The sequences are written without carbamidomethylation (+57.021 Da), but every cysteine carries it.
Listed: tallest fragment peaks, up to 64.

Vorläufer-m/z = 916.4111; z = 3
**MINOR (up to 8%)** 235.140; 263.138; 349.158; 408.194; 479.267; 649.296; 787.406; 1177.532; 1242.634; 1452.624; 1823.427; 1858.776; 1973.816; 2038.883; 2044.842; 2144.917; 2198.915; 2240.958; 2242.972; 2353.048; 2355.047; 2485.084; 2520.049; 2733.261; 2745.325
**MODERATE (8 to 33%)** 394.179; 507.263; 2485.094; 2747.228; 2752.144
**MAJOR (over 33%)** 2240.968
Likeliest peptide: YVMLPVADQYDCITHYEGSTCPK
Posterior probability: 90%
Modified residues: only the fixed ones
Backbone bonds with an ion: 9 of 22
Species: Homo sapiens
Marked peaks: 2747.228 precursor, 394.179 b3, 507.263 b4, 2242.972 b19, 2240.958 y19, 2044.842 y17, 263.138 b2, 479.267 a4, 2485.084 y21, 1177.532 y20^2, 1973.816 y16, 649.296 y6, 235.140 a2, 1858.776 y15, 1452.624 y12

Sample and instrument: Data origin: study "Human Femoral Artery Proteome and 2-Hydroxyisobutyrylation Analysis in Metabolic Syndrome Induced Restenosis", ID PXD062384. Sample: Homo sapiens. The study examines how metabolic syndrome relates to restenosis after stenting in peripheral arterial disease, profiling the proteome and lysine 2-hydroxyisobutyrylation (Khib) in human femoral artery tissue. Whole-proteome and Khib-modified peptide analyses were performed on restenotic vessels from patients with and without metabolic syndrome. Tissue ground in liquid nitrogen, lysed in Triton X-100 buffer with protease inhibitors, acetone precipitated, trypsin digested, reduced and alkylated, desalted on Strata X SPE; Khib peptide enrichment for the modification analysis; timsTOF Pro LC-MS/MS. Enzyme used for proteolysis: trypsin. Which instrument? timsTOF Pro. Fragment m/z values are singly charged equivalents where a charge could be assigned, and as recorded otherwise.